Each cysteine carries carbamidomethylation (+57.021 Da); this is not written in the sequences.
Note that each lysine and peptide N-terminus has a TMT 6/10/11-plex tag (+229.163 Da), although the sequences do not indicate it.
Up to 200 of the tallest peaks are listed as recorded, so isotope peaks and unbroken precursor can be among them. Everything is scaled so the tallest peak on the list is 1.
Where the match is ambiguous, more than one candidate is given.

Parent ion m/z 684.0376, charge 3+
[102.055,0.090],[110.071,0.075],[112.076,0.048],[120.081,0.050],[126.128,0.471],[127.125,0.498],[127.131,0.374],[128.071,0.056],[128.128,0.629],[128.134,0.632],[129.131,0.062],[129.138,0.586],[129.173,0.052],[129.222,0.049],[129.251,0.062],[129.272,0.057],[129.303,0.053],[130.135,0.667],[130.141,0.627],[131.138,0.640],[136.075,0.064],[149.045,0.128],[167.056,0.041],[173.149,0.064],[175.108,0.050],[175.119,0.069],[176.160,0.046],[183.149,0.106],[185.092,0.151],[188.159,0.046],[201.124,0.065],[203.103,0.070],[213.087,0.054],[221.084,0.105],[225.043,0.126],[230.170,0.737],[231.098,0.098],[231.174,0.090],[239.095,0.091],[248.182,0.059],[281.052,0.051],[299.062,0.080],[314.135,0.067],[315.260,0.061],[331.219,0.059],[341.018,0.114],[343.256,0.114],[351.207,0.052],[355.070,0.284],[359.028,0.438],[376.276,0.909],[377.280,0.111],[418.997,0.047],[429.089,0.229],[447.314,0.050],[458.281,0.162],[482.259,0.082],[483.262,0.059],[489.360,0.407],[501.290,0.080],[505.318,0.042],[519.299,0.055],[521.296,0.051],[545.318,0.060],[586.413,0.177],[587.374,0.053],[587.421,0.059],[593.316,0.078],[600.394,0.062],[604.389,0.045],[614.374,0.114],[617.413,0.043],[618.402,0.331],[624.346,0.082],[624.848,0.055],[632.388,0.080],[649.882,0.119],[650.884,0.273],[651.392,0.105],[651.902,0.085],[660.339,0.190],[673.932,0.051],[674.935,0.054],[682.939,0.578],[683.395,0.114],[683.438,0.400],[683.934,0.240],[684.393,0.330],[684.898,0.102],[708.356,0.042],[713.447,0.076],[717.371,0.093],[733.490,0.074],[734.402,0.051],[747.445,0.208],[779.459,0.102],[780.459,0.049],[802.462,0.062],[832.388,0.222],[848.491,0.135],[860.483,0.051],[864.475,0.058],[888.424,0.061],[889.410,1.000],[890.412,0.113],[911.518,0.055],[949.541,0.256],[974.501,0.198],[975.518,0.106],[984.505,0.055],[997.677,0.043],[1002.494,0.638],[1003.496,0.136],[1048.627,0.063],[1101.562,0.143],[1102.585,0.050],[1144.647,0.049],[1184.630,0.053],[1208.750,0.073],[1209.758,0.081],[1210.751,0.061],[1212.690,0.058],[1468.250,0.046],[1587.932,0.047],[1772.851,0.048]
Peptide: IDSDGDGLVTTEELK 0.99
PTMs: only the fixed ones
Elemental formula: C82[13C]8H150N18[15N]2O33
Error: +1.3 ppm
Intensity explained: 60%
Bond coverage: 13 of 14
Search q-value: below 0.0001
Precursor neutral mass: 2049.091 Da
Order not shown by the fragments: G5-D6
Annotated peaks: E immonium 102.055, reporter 126.128, reporter 127.125, reporter 127.131, reporter 128.128, reporter 128.134, reporter 129.131, reporter 129.138, reporter 130.135, reporter 130.141, reporter 131.138, int(TT-CO) 175.108, int(TT-H2O) 185.092, int(VT) 201.124, int(TT) 203.103, int(TE-H2O) 213.087, intact tag 230.170, int(TE) 231.098, intact tag M+1 231.174, a1 315.260, b1 343.256, y1 376.276, y1 M+1 377.280, b2 458.281, y2 489.360, b3 545.318, y3-H2O 600.394, y3 618.402, b4 660.339, y4 747.445, b6 832.388, y5 848.491, b7 889.410, b7 M+1 890.412, y6 949.541, a8 974.501, b8 1002.494, b8 M+1 1003.496, b9 1101.562

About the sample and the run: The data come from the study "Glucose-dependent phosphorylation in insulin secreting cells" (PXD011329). Taxonomy: Rattus norvegicus. Conditions of this sample: strain: INS-1E; material: cell lysate; medium: Krebs-Ringer bicarbonate HEPES buffer; multiplexed conditions: high glucose 16.7 mM and low glucose 2.5 mM at 5, 30 and 60 min. Proteins were cut into peptides with trypsin. MS instrument: LTQ Orbitrap Elite.